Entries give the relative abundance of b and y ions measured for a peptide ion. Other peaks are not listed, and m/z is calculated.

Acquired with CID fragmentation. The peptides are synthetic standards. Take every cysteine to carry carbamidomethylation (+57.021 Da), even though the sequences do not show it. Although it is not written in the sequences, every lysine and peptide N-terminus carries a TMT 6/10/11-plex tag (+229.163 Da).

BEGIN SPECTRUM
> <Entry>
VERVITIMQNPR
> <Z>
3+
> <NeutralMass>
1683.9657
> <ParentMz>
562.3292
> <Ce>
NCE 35
#m/z (Th)|int %|assignment
175.119|4|y1
272.172|11|y2
307.695|27|b3++
323.160|4|y5++
329.239|7|b1
357.229|6|b4++
386.215|6|y3
413.771|7|b5++
430.226|3|y7++
458.281|16|b2
464.295|11|b6++
486.768|1|y8++
514.273|16|y4
520.837|12|b7++
536.303|7|y9++
586.357|13|b8++
614.382|35|b3
645.314|38|y5
650.386|60|b9++
678.874|5|y11++
707.408|100|b10++
713.451|1|b4
755.934|14|b11++
758.398|23|y6
826.535|2|b5
859.445|27|y7
927.582|2|b6
972.530|9|y8
1040.667|3|b7
1071.598|9|y9
1171.707|3|b8
END SPECTRUM

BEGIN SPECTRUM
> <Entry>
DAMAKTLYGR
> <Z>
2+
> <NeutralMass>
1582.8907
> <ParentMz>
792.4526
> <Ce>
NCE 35
#m/z (Th)|int %|assignment
345.197|9|b1
395.204|2|y3
416.234|2|b2
488.289|1|b5++
508.288|2|y4
519.319|2|y7++
538.812|2|b6++
547.275|3|b3
584.839|1|y8++
595.354|4|b7++
609.336|4|y5
618.312|2|b4
620.358|100|y9++
676.886|7|b8++
705.397|5|b9++
966.593|2|y6
975.570|2|b5
1037.630|3|y7
1076.617|1|b6
1168.671|3|y8
1189.702|1|b7
1239.708|7|y9
1352.765|1|b8
1409.786|5|b9
END SPECTRUM

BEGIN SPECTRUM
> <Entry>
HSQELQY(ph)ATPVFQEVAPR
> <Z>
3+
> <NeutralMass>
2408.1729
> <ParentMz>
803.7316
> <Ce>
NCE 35
#m/z (Th)|int %|assignment
272.172|14|y2
343.209|17|y3
356.185|3|b4++
367.229|1|b1
412.727|4|b5++
442.277|7|y4
454.261|2|b2
473.261|3|y8++
476.756|14|b6++
521.788|36|y9++
571.320|9|y5
572.311|11|y10++
582.320|1|b3
598.271|25|b7++
607.830|1|y11++
633.789|66|b8++
684.313|51|b9++
699.378|11|y6
711.362|7|b4
729.345|8|y12++
732.840|5|b10++
782.374|29|b11++
824.446|10|b5
846.447|28|y7
849.916|2|y14++
855.908|4|b12++
914.438|2|y15++
919.937|13|b13++
945.515|8|y8
952.505|7|b6
978.467|2|y16++
984.459|14|b14++
1033.993|64|b15++
1042.568|100|y9
1069.511|75|b16++
1118.038|3|b17++
1143.616|15|y10
1195.535|3|b7
1214.653|7|y11
1266.572|4|b8
1367.619|14|b9
1457.682|2|y12
END SPECTRUM

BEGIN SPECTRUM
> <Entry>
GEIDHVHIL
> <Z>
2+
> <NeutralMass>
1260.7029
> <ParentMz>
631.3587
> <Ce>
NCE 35
#m/z (Th)|int %|assignment
382.245|11|y3
391.206|4|b5++
416.234|1|b2
440.740|4|b6++
481.313|2|y4
509.269|100|b7++
529.318|1|b3
565.811|55|b8++
618.372|7|y5
644.345|16|b4
781.404|8|b5
880.473|31|b6
END SPECTRUM

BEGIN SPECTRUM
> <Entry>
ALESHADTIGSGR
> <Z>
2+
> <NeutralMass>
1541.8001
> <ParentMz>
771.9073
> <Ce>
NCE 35
#m/z (Th)|int %|assignment
301.207|13|b1
319.172|1|y3
376.194|8|y4
414.291|12|b2
419.735|2|b6++
477.248|9|b7++
489.278|5|y5
527.772|8|b8++
543.334|34|b3
565.265|1|y11++
584.314|2|b9++
590.326|100|y6
612.825|6|b10++
621.807|2|y12++
630.366|16|b4
656.341|4|b11++
684.852|3|b12++
705.353|11|y7
776.390|3|y8
838.462|9|b6
913.449|14|y9
953.489|83|b7
1000.481|34|y10
1054.537|3|b8
1129.523|14|y11
1167.621|4|b9
1224.642|3|b10
1242.607|13|y12
1368.696|5|b12
END SPECTRUM

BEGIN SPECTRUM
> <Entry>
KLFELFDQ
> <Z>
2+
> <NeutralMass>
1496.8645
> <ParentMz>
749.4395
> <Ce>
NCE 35
#m/z (Th)|int %|assignment
262.103|1|y2
488.815|17|b4++
545.357|19|b5++
587.428|2|b1
618.891|15|b6++
676.405|100|b7++
700.512|2|b2
847.581|2|b3
976.623|3|b4
1089.707|3|b5
1236.776|2|b6
1351.803|2|b7
END SPECTRUM

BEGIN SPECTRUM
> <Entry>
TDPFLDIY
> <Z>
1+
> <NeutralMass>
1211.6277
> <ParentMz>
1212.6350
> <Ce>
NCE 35
#m/z (Th)|int %|assignment
446.245|40|b2
690.366|7|b4
767.397|4|y6
803.450|13|b5
918.477|100|b6
1031.561|43|b7
END SPECTRUM

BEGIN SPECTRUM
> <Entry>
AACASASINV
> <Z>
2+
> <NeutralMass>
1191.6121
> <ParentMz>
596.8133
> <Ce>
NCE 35
#m/z (Th)|int %|assignment
232.129|40|y2
301.207|2|b1
345.213|8|y3
372.244|10|b2
432.245|13|y4
503.282|8|y5
532.275|8|b3
590.314|8|y6
603.312|8|b4
661.352|6|y7
690.344|15|b5
761.381|37|b6
821.382|3|y8
848.413|29|b7
961.497|100|b8
END SPECTRUM

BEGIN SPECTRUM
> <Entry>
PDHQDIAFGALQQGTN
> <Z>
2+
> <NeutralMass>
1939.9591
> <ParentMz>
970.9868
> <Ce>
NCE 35
#m/z (Th)|int %|assignment
419.188|10|y4
442.250|17|b2
547.247|12|y5
577.296|9|b8++
579.309|9|b3
605.806|31|b9++
641.325|73|b10++
660.331|10|y6
697.867|38|b11++
707.367|18|b4
731.368|11|y7
750.365|2|y14++
761.896|26|b12++
788.390|15|y8
807.879|3|y15++
822.394|35|b5
825.925|100|b13++
854.436|44|b14++
904.960|53|b15++
935.478|90|b6
1006.495|76|y10
1119.579|4|y11
1153.584|73|b8
1210.605|18|b9
1234.606|2|y12
1281.642|47|b10
1394.727|48|b11
1499.724|4|y14
1522.785|37|b12
1614.751|28|y15
1650.844|1|b13
END SPECTRUM

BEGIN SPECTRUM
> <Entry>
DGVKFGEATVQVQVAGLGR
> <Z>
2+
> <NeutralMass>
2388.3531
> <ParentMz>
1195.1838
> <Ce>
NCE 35
#m/z (Th)|int %|assignment
402.246|2|y4
473.283|6|y5
501.287|2|b3
572.352|4|y6
700.410|6|y7
731.919|2|b10++
795.948|6|b11++
799.478|4|y8
845.482|6|b12++
858.545|11|b4
909.512|11|b13++
927.537|7|y9
945.044|9|y16++
959.046|4|b14++
994.578|6|y17++
1005.613|9|b5
1023.075|100|b16++
1026.605|6|y10
1062.635|7|b6
1079.617|4|b17++
1108.128|7|b18++
1127.653|7|y11
1198.690|11|y12
1262.714|6|b8
1327.733|2|y13
1363.762|6|b9
1384.754|20|y14
1462.831|6|b10
1531.823|17|y15
1590.889|7|b11
1689.958|7|b12
1818.016|6|b13
1889.081|6|y16
1917.085|4|b14
1988.149|4|y17
END SPECTRUM